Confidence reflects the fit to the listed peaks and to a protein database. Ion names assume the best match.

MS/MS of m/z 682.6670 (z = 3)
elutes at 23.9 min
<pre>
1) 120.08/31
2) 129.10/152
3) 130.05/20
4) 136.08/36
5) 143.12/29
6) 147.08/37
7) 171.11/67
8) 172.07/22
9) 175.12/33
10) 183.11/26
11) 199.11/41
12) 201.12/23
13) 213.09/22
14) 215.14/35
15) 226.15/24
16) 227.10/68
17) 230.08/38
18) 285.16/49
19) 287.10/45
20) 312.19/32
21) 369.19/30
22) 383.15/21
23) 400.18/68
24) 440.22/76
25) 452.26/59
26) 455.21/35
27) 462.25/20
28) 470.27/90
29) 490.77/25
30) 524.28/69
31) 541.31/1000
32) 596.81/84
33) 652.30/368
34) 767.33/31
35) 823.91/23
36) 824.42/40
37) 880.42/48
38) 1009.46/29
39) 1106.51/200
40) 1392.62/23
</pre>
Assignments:
470.27 → y4
596.81 → y10(2+)
400.18 → b4
171.11 → b2
452.26 → y4-H2O
285.16 → b3
175.12 → y1
143.12 → a2
823.91 → y14(2+)
383.15 → b4-NH3
Proposed peptide: LGNDPELDPNREPEPPTR
P(correct): 90%
PTMs: none
Chemical formula: C86H136N26O32
Theoretical neutral mass: 2044.9814 Da
Precursor error: -1.1 ppm
Matched intensity: 16%
Backbone bonds with an ion: 6 of 17
Cleavage: one end was not made by the enzyme

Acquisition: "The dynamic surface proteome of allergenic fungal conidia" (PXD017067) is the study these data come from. Recorded for this sample: organism: Alternaria alternata; material: resting conidia. Protein cleavage by trypsin. The mass spectrometer used for acquisition was Q Exactive.